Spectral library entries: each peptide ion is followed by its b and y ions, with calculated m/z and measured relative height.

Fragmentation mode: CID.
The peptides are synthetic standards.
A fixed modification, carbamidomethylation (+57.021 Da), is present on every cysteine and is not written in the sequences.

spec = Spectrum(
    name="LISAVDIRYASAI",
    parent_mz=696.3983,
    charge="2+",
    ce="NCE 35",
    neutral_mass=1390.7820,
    ions=[(203.139,4,"y2"),(227.175,10,"b2"),(290.171,19,"y3"),(314.207,5,"b3"),(340.690,2,"y6++"),(361.208,4,"y4"),(385.245,19,"b4"),(397.232,5,"y7++"),(454.745,2,"y8++"),(484.313,22,"b5"),(504.280,9,"y9++"),(516.298,4,"b9++"),(524.271,20,"y5"),(539.798,8,"y10++"),(551.816,23,"b10++"),(583.314,27,"y11++"),(595.332,37,"b11++"),(599.340,23,"b6"),(630.851,94,"b12++"),(639.856,38,"y12++"),(680.373,48,"y6"),(712.424,10,"b7"),(793.457,20,"y7"),(868.525,31,"b8"),(908.484,77,"y8"),(1007.552,29,"y9"),(1031.588,16,"b9"),(1078.589,12,"y10"),(1102.625,100,"b10"),(1165.621,63,"y11"),(1189.658,31,"b11"),(1260.695,15,"b12"),(1278.705,2,"y12")]
)

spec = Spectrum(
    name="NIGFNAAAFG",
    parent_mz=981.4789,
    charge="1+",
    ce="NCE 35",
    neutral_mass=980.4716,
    ions=[(546.267,5,"b5"),(550.262,5,"y6"),(617.304,11,"b6"),(688.341,17,"b7"),(697.330,9,"y7"),(754.352,8,"y8"),(759.378,38,"b8"),(867.436,5,"y9"),(906.447,100,"b9")]
)

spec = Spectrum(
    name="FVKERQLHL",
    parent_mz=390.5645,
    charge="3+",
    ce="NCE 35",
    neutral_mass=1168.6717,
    ions=[(132.102,4,"y1"),(247.144,6,"b2"),(269.161,3,"y2"),(330.695,1,"b5++"),(333.706,4,"y5++"),(375.239,2,"b3"),(398.227,3,"y6++"),(451.266,1,"b7++"),(462.275,100,"y7++"),(510.303,2,"y4"),(511.809,33,"y8++"),(519.796,78,"b8++")]
)

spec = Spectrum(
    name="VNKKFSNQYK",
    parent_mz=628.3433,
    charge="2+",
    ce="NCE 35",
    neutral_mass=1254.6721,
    ions=[(214.119,6,"b2"),(310.176,9,"y2"),(342.214,9,"b3"),(438.235,3,"y3"),(470.309,6,"b4"),(473.759,8,"b8++"),(521.788,59,"y8++"),(552.278,8,"y4"),(555.291,26,"b9++"),(578.809,55,"y9++"),(617.377,15,"b5"),(639.310,27,"y5"),(704.409,3,"b6"),(786.378,100,"y6"),(818.452,3,"b7"),(914.473,86,"y7"),(946.510,11,"b8"),(1042.568,8,"y8"),(1109.574,17,"b9")]
)

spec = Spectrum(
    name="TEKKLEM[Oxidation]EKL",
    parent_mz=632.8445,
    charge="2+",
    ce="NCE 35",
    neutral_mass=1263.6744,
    ions=[(231.098,2,"b2"),(260.197,5,"y2"),(359.193,4,"b3"),(389.239,2,"y3"),(453.752,2,"y7++"),(487.287,4,"b4"),(503.250,2,"b8++"),(517.799,54,"y8++"),(536.275,14,"y4"),(567.297,100,"b9++"),(582.321,6,"y9++"),(600.372,99,"b5"),(665.317,5,"y5"),(729.414,9,"b6"),(778.401,14,"y6"),(876.450,4,"b7"),(906.496,16,"y7"),(1005.492,8,"b8"),(1034.591,7,"y8")]
)